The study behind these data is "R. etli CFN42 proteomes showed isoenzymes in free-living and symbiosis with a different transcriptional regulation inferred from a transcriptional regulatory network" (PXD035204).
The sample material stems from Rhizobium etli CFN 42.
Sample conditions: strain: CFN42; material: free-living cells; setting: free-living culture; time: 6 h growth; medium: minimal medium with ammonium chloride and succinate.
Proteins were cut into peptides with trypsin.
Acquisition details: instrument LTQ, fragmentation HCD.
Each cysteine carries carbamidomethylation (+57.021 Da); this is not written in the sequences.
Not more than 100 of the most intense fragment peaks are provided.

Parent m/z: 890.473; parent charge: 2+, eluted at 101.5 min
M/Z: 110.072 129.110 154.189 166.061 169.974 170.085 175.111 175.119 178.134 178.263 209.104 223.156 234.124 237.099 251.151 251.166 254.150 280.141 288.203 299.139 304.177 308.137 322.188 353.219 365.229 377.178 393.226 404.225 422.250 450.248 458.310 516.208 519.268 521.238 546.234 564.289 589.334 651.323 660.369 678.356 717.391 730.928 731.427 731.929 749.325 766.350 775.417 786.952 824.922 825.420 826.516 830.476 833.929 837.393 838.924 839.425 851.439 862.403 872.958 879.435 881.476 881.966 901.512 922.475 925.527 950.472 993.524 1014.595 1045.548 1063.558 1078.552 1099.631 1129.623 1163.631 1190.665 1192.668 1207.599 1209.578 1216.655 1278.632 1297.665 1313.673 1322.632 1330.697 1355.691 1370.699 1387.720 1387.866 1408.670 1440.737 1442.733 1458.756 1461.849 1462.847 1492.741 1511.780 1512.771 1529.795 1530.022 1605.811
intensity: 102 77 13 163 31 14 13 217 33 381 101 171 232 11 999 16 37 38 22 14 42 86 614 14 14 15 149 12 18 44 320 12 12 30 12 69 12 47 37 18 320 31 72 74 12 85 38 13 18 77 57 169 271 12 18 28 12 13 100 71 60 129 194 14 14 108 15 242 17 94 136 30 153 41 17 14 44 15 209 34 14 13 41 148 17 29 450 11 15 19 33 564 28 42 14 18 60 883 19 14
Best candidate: LHAAGNSDLAIGSDGLIR
Probability: 99%
Molecular formula: C75H126N24O26 | Calculated monoisotopic mass: 1778.9275 Da | Explained intensity: 77% | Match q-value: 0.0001 | Species: Rhizobium etli | Order not fixed by the main ion series: G15-L16
Fragment annotation: [(110.072, "imm. H"), (175.119, "y1"), (209.104, "internal HA"), (223.156, "a2"), (251.151, "b2"), (280.141, "internal HAA"), (288.203, "y2"), (304.177, "b3-18"), (322.188, "b3"), (365.229, "a4"), (393.226, "b4"), (422.250, "a5"), (450.248, "b5"), (458.310, "y4"), (564.289, "b6"), (651.323, "b7"), (660.369, "y6"), (717.391, "y7"), (749.325, "b8-17"), (766.350, "b8"), (824.922, "y17-18^2+"), (825.420, "y17-17^2+"), (830.476, "y8"), (833.929, "y17^2+"), (851.439, "a9"), (862.403, "b9-17"), (879.435, "b9"), (881.476, "prec-18^2+"), (881.966, "prec-17^2+"), (901.512, "y9"), (922.475, "a10"), (950.472, "b10"), (1014.595, "y10"), (1045.548, "b11-18"), (1063.558, "b11"), (1129.623, "y11"), (1207.599, "b13"), (1216.655, "y12"), (1313.673, "y13-17"), (1322.632, "b14"), (1330.697, "y13"), (1370.699, "y14-17"), (1387.720, "y14"), (1440.737, "y15-18"), (1458.756, "y15"), (1492.741, "b16"), (1511.780, "y16-18"), (1512.771, "y16-17"), (1529.795, "y16")]